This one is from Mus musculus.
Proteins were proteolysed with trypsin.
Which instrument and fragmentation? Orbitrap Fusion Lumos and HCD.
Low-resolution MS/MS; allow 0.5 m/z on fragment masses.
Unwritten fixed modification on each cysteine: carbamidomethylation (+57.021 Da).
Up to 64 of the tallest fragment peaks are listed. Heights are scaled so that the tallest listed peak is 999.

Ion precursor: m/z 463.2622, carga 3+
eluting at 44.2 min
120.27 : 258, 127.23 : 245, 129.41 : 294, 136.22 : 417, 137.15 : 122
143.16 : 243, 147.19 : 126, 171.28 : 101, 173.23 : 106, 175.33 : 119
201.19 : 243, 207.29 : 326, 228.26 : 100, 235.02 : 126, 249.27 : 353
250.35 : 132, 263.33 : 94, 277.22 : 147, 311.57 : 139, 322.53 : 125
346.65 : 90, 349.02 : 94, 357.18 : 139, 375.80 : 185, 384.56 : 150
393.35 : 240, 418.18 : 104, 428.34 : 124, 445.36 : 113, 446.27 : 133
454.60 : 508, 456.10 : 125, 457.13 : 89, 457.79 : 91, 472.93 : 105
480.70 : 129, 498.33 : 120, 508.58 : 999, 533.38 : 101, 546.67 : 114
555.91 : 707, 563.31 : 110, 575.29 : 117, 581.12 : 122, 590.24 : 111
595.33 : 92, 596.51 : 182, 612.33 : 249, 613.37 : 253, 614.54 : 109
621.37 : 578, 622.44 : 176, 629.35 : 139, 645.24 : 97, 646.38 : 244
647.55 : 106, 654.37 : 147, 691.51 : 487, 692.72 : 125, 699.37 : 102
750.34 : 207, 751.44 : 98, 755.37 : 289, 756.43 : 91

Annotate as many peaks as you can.
- y1 +R, 175.33
- y3 +AF, 393.35
- y4 +D, 508.58
- y5 +I, 621.37
- y10^2+, 581.12
- y11^2+ +K, 645.24
- b2 +VK, 228.26
- b4 +AE, 428.34
- b5^2+ +P, 263.33
- b6 +A, 596.51
- b7^2+ +K[+43.0058], 384.56
- b9^2+ +ID, 498.33
- immonium F, 120.27
- y5 M+1, 622.44

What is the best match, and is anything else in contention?
VKAEPAK[+43.0058]IDAFR
Chance of being right: 90%
Other candidates: none

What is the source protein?
Phosphoglycerate kinase 1 (Pgk1, P09411), residues 140 to 151.

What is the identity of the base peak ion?
m/z 508.58 corresponds to y4, i.e. the last 4 residues (DAFR), charge 1+.